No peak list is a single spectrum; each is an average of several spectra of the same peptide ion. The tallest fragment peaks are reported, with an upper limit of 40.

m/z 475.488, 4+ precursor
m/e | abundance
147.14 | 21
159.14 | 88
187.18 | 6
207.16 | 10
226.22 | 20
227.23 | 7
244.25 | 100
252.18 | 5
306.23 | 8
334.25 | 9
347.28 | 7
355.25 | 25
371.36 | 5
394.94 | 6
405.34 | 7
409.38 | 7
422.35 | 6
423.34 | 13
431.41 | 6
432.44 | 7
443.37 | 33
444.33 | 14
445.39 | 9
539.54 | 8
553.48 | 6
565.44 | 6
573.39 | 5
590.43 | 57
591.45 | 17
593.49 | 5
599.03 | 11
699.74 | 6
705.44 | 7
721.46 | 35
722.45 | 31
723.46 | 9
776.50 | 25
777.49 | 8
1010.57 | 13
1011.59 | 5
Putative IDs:
- LGTTQNHHSFWFAQPK - 0.90
Modified residues: none
Chemical formula: C88H123N25O23
Calculated monoisotopic mass: 1897.9224 Da
Matched intensity: 64%
Backbone bonds with an ion: 6 of 15
Protein match: Small ribosomal subunit protein uS3c (rps3, P06586)
Residues: 12-27
Protein's organism: Zea mays
Order not shown by the fragments: L1-H8, S9-F10, A13-Q14
Fragment annotation: 147.14 [y1], 159.14 [imm W], 226.22 [y2-H2O], 244.25 [y2], 355.25 [b4-H2O or y3-NH3], 443.37 [y4], 553.48 [b10-H2O^2], 565.44 [y9-H2O^2], 573.39 [y5-NH3], 590.43 [y5], 591.45 [y5 isotope], 776.50 [y6], 777.49 [y6 isotope], 1010.57 [y8], 1011.59 [y8 isotope]

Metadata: Derived from Zea mays. Which fragmentation method? HCD. MS2 resolution: low (0.5 m/z tolerance).